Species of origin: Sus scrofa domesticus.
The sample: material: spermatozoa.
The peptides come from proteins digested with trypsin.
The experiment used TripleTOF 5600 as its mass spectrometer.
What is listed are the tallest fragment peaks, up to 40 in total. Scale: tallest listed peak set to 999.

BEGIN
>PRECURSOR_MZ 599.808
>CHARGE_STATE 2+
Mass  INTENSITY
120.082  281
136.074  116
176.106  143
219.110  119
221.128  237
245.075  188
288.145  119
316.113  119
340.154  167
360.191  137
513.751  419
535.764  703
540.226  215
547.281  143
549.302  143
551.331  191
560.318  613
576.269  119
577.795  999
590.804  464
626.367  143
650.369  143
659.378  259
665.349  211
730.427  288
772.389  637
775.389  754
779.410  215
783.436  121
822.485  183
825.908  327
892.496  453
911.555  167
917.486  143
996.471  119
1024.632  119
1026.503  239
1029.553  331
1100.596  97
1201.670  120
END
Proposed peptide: (-17.03)-QLDEAVGNITR [90%]
Chemical formula: C50H83N15O19; Bonds covered: 4 of 10; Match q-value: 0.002; Measured neutral mass: 1197.601 Da; Order taken from the database: Q1-D3, G7-R11
Peak labels:
| m/z | ion |
|---|---|
| 560.318 | y5 |
| 590.804 | prec-H2O^2+ |
| 730.427 | y7 |
| 659.378 | y6 |
| 540.226 | b5 |
| 340.154 | b3 |